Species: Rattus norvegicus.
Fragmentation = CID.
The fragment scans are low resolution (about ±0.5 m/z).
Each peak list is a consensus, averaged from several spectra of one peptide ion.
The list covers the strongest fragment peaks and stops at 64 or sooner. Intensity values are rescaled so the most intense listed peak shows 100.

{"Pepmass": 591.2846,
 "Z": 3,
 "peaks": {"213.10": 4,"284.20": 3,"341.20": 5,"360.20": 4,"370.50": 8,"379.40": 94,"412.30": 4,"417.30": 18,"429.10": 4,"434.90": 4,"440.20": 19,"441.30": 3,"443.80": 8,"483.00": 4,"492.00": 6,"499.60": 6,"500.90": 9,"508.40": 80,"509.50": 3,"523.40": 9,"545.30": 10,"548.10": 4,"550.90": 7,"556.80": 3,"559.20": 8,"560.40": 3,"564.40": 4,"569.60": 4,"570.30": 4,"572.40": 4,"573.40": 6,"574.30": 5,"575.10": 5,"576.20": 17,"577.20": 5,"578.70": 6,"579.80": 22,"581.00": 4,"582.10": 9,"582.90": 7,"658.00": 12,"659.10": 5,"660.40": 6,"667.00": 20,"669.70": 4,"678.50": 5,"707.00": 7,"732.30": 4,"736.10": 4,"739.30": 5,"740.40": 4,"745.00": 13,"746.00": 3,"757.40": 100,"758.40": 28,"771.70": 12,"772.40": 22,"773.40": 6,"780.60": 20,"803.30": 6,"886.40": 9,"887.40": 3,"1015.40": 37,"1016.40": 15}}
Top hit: LVAGVM[Oxidation]GQNEPDQGGQR
Match confidence: high
Monoisotopic mass: 1770.8319 Da
Intensity explained: 72%
Residues whose order the peaks leave open: L1-V2, M6-Q8, N9-E10, G15-R17
Assigned peaks:
213.10  b2
284.20  b3
341.20  b4
360.20  y3
379.40  y7^2
412.30  a5
417.30  y4
440.20  b5
441.30  b5 13C
443.80  y8^2 or b9^2
500.90  y9^2
508.40  b10^2
545.30  y5
658.00  y12-H2O^2
660.40  y6
667.00  y12^2
678.50  b13^2
739.30  y7-H2O
745.00  y14^2
757.40  y7
758.40  y7 13C
772.40  b8
773.40  b8 13C
780.60  y15^2
886.40  y8 or b9
1015.40  b10
1016.40  b10 13C